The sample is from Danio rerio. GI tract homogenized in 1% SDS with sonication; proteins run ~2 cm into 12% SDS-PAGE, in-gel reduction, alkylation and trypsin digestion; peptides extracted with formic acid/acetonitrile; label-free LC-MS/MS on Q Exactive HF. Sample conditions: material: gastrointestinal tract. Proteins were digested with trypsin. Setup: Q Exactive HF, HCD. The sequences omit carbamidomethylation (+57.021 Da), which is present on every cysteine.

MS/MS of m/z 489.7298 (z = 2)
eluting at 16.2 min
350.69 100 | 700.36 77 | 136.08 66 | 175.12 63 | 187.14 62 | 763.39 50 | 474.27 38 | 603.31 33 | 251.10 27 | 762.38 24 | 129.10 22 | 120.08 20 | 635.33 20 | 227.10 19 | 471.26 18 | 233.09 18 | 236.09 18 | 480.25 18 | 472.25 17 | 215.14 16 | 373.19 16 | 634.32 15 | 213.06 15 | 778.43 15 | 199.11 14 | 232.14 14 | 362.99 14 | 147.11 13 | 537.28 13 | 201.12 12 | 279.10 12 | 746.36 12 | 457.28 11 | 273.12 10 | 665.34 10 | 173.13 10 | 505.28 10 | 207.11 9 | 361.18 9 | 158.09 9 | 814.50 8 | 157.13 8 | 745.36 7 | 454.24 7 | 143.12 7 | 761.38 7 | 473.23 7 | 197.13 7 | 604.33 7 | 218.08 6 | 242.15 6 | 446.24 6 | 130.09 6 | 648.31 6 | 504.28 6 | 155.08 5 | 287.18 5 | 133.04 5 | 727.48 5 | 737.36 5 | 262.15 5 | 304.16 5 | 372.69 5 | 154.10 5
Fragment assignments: 136.08 immonium Y, 158.09 y1-NH3, 175.12 y1, 199.11 int(PE-CO), 227.10 int(PE), 232.14 y2, 251.10 a2, 279.10 b2, 350.69 y6++, 361.18 y3, 474.27 y4, 603.31 y5, 700.36 y6
Peptide call: YDPELEGR
Conf.: 0.99
Monoisotopic mass: 977.4454 Da
Error: -0.4 ppm
Matched intensity: 43%
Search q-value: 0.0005
Species: Danio rerio
Measured neutral mass: 977.445 Da
Order taken from the database: Y1-D2